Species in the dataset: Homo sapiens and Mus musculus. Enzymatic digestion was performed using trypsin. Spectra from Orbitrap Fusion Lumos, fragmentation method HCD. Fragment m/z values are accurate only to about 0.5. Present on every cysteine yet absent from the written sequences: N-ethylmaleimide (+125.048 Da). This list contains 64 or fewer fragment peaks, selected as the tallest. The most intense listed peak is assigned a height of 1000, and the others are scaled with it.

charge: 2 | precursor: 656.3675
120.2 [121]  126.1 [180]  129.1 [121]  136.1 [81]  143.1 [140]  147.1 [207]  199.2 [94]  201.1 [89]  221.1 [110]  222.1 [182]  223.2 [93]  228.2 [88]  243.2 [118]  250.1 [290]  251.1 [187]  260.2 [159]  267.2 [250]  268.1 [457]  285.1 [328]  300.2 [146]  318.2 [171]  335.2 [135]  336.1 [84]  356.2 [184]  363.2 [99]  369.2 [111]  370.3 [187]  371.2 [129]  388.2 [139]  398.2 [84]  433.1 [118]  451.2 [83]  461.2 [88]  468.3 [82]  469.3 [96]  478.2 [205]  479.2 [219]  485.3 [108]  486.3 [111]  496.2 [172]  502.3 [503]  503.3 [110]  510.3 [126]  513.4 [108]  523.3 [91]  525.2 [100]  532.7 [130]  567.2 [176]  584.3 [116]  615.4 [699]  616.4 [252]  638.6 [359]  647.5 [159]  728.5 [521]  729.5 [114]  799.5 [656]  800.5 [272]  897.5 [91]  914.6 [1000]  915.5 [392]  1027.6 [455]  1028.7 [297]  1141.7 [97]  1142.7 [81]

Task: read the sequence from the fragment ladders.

The 2+ precursor at m/z 656.3675 corresponds to a neutral mass of 1310.720 Da.

y ions read from the C-terminal end; the starting point is water plus a proton (19.018):
y1 147.1: +128.1 = K/Q
y2 260.2: +113.1 = L/I
y3 388.2: +128.0 = K/Q
y4 502.3: +114.1 = N
y5 615.4: +113.1 = L/I
y6 728.5: +113.1 = L/I
y7 799.5: +71.0 = A
y8 914.6: +115.1 = D
y9 1027.6: +113.0 = L/I
y10 1141.7: +114.1 = N
From the final y ion to the full peptide (MH+): 170.0 = possibly A + V, or G + L/I

Here is the b series, read from the N-terminus and starting from a proton (1.007):
b2 285.1: +284.1 = possibly F + H, or H + M(+15.99), or K/Q + R
b3 398.2: +113.1 = L/I
b4 513.4: +115.2 = D
b5 584.3: +70.9 = A

The steps fix <gap 170.0>NLDALLN(K/Q)L(K/Q), where a mass stands for residues that they leave open. L is written for L/I.

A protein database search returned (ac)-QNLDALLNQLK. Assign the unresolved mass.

170.0: (ac)-Q, 170.069 by calculation
Peptide mass: 1310.719 Da (calculated).

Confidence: good
Annotation: 129.1: y1-H2O, 143.1: a1, 147.1: y1, 243.2: y2-NH3, 260.2: y2, 267.2: b2-H2O, 268.1: b2-NH3, 285.1: b2, 370.3: a3 or y3-H2O, 388.2: y3, 398.2: b3, 485.3: a4 or y4-NH3, 496.2: b4-NH3, 502.3: y4, 503.3: y4 13C, 513.4: b4, 567.2: b5-NH3, 584.3: b5, 615.4: y5, 616.4: y5 13C, 647.5: p-H2O++, 728.5: y6, 729.5: y6 13C, 799.5: y7, 800.5: y7 13C, 897.5: y8-NH3, 914.6: y8, 915.5: y8 13C, 1027.6: y9, 1028.7: y9 13C, 1141.7: y10, 1142.7: y10 13C